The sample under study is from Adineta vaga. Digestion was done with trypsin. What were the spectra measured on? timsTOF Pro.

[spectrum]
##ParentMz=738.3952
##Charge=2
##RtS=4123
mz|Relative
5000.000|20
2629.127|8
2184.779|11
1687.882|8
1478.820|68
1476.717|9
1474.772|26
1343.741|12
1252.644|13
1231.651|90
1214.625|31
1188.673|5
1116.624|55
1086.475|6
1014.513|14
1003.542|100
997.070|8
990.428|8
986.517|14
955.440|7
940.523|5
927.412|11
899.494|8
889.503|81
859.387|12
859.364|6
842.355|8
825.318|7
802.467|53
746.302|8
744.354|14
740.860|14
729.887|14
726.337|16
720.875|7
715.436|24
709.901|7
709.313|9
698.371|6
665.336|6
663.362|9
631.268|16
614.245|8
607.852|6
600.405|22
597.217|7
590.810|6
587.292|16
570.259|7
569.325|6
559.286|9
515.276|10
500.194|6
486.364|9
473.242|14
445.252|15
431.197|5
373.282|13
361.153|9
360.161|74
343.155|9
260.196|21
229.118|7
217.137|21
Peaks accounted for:
1003.542 y9
1231.651 y11
889.503 y8
360.161 b3
1116.624 y10
802.467 y7
1214.625 y11-NH3
715.436 y6
600.405 y5
260.196 y2
217.137 a2
587.292 b5
445.252 y8++
473.242 b4
986.517 y9-NH3
729.887 prec-NH3++
373.282 y3
486.364 y4
990.428 b9
570.259 b5-NH3
229.118 internal ID
1086.475 b10-NH3
859.364 b8-NH3
Assignment: MIDLNSSDNILLK (99%)
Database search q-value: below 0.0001
Order not fixed by the main ion series: M1-I2, L12-K13